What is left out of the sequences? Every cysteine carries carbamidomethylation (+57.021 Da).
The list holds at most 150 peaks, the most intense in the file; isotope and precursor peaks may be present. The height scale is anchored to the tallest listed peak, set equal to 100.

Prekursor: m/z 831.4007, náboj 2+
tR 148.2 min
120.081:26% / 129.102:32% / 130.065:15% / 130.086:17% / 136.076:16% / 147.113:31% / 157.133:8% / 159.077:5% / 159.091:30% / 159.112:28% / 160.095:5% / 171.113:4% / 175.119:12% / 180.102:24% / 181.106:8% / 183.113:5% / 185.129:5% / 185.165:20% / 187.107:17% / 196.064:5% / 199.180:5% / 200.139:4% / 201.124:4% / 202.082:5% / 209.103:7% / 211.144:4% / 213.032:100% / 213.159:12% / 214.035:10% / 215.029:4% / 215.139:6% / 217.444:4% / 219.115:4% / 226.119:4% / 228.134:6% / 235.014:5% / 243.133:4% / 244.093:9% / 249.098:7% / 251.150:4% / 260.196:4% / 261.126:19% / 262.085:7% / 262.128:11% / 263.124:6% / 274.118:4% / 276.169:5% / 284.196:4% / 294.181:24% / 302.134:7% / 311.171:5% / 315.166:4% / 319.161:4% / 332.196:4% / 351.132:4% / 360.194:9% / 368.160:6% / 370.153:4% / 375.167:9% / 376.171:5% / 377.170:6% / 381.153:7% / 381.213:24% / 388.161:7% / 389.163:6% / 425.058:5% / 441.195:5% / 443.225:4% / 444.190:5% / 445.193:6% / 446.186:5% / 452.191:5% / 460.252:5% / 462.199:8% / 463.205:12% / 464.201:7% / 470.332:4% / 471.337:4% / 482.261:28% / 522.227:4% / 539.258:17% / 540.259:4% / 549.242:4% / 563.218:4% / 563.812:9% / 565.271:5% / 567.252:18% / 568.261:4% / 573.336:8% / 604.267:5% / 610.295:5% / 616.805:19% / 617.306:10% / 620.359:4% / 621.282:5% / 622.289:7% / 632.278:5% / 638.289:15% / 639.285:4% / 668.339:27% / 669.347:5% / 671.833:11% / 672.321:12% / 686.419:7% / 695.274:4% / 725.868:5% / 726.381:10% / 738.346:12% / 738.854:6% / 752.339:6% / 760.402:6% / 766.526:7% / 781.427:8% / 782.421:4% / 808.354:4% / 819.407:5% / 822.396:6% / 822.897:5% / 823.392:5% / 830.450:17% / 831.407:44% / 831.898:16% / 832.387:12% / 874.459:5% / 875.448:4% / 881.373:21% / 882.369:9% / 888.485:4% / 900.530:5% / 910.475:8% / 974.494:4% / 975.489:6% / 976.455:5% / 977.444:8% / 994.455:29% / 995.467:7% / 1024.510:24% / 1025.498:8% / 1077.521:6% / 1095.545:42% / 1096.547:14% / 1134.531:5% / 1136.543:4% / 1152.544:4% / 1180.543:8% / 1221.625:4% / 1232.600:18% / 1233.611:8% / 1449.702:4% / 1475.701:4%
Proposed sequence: SVDQHANEIWTSFK
Confidence: 99%
Also possible: none close
Chemical formula: C74H108N20O24
Theoretical neutral mass: 1660.7845 Da
From protein: Enolase-phosphatase E1 (si:ch211-137a8.4, X1WH50)
Position in protein: 375-388
Species: Danio rerio
Order not fixed by the main ion series: S1-V2
Matched peaks: [(1095.55, "y9"), (129.10, "y1-H2O"), (147.11, "y1"), (159.09, "Imm-W"), (994.46, "b9"), (482.26, "y4"), (159.11, "a2"), (668.34, "y5"), (120.08, "Imm-F"), (381.21, "y3"), (1024.51, "y8"), (294.18, "y2"), (881.37, "b8"), (616.81, "y10²⁺"), (567.25, "b5"), (1232.60, "y10"), (539.26, "a5"), (187.11, "b2"), (130.09, "y1-NH3"), (638.29, "b6"), (1096.55, "y9 13C"), (672.32, "y11-NH3²⁺"), (738.35, "y12²⁺"), (671.83, "y11-H2O²⁺"), (617.31, "y10²⁺ 13C"), (244.09, "DQ internal"), (882.37, "b8 13C"), (375.17, "WTS internal"), (1233.61, "y10 13C"), (181.11, "HA-CO internal"), (781.43, "y6"), (910.48, "y7"), (1180.54, "b10"), (209.10, "HA internal"), (995.47, "b9 13C"), (302.13, "b3"), (381.15, "DQH internal"), (368.16, "b7-NH3²⁺"), (752.34, "b7"), (215.14, "EI-CO internal"), (822.40, "precursor-H2O²⁺"), (738.85, "y12²⁺ 13C"), (822.90, "precursor-H2O²⁺ 13C"), (669.35, "y5 13C"), (276.17, "y2-H2O"), (452.19, "DQHA internal"), (441.20, "b8²⁺"), (823.39, "precursor-H2O²⁺ 13C2"), (610.30, "a6"), (976.46, "b9-H2O"), (160.10, "Imm-W 13C"), (1475.70, "y12"), (540.26, "a5 13C"), (243.13, "EI internal"), (549.24, "b5-H2O"), (1152.54, "a10")]

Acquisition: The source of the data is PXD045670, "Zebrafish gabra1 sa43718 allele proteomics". Origin (species): Danio rerio. Conditions of this sample: material: whole brain homogenate. Proteins were cut into peptides with trypsin. The instrument was Q Exactive.